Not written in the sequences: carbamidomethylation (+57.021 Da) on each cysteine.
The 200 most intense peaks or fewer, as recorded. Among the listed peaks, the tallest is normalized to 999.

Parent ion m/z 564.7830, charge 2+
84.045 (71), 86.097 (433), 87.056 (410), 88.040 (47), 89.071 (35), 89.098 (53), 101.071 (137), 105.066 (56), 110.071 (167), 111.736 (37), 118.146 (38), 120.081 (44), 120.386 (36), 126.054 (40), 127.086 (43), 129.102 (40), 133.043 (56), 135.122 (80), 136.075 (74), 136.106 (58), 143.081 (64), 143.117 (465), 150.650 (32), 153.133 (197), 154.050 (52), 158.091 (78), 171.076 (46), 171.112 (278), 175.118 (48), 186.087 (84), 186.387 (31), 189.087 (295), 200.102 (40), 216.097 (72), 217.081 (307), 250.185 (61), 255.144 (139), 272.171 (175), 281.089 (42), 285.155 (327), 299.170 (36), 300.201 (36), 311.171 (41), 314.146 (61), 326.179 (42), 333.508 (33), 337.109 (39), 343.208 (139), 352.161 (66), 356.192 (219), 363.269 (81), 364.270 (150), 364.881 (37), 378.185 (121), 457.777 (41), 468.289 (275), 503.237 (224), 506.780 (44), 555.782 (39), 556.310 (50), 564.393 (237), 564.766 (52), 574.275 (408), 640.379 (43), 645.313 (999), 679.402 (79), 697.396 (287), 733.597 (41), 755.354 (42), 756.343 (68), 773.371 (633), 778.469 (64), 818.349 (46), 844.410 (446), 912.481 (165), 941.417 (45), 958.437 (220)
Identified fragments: y1 at 175.118, y2 at 272.171, y3 at 343.208, y4 at 503.237, y5 at 574.275, y6 at 645.313, y7 at 773.371, y8 at 844.410, b2 at 171.112, b3 at 285.155, b4 at 356.192, y1-NH3 at 158.091, y2-NH3 at 255.144, y3-NH3 at 326.179, y7-NH3 at 756.343, y9-NH3 at 941.417, a2 at 143.117, int(AA) at 143.081, int(NA) at 186.087, int(AQ) at 200.102, int(LNA) at 299.170, int(NAQ) at 314.146, Q-NH3 immonium at 84.045, L/I immonium at 86.097, N immonium at 87.056, Q immonium at 101.071, C(cam) immonium at 133.043
First choice: GLNAQAACAPR (prob. 99%)
Elemental formula: C45H77N17O15S
Error: +0.8 ppm
Matched intensity: 59%
Source protein: Nestin (NES, P48681)
Position in protein: 150-160
Precursor neutral mass: 1127.551 Da
Order not shown by the fragments: G1-L2

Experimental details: The sample analysed here came from Homo sapiens. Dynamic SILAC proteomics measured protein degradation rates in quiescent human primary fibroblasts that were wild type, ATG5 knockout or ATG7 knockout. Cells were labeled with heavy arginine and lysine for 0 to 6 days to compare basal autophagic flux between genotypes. Experimental condition: strain: HCA2-hTert; material: primary fibroblasts; genotype: ATG7 knockout; treatment: heavy SILAC labeling (13C6 Arg, 13C6 Lys); time: 4 days of labeling; medium: SILAC MEM with 15% dialyzed FBS; setting: confluent quiescent culture. Fragmentation by HCD.